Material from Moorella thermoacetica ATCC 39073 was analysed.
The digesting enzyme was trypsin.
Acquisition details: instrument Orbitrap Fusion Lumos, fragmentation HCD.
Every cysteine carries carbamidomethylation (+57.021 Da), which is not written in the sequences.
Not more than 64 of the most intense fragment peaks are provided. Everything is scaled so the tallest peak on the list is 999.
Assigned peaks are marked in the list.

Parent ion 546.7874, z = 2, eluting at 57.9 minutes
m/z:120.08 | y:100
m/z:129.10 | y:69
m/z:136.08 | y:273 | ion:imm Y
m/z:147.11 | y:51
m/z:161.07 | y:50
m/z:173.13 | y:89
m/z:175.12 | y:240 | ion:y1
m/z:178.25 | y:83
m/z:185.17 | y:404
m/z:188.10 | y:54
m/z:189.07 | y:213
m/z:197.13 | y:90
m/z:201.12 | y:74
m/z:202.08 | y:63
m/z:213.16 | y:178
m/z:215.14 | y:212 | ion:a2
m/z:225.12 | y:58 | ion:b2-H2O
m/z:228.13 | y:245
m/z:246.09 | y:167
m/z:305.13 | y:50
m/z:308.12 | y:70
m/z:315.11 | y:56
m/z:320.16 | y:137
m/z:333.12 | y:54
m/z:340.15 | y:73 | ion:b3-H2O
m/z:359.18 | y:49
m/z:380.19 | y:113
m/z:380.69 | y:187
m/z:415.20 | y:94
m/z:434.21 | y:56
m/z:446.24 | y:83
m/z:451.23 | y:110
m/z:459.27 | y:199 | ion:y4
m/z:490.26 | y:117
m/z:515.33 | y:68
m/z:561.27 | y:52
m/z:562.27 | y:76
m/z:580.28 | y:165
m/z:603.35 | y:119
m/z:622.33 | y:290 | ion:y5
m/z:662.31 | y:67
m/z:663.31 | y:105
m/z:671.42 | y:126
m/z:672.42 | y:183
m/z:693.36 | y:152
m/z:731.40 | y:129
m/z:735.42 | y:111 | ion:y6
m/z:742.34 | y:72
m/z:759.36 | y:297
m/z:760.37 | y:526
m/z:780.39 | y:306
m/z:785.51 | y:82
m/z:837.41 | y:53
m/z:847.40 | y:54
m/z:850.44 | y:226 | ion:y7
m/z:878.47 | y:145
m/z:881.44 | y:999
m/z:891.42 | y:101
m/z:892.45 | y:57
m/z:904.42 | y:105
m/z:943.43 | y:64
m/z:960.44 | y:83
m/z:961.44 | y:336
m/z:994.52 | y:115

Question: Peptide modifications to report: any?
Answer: No, there is none to report.

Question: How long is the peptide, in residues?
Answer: Number of residues: 9.

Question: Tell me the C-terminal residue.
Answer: It is arginine (R).

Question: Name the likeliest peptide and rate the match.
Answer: {"ELDLYANVR": "99%"}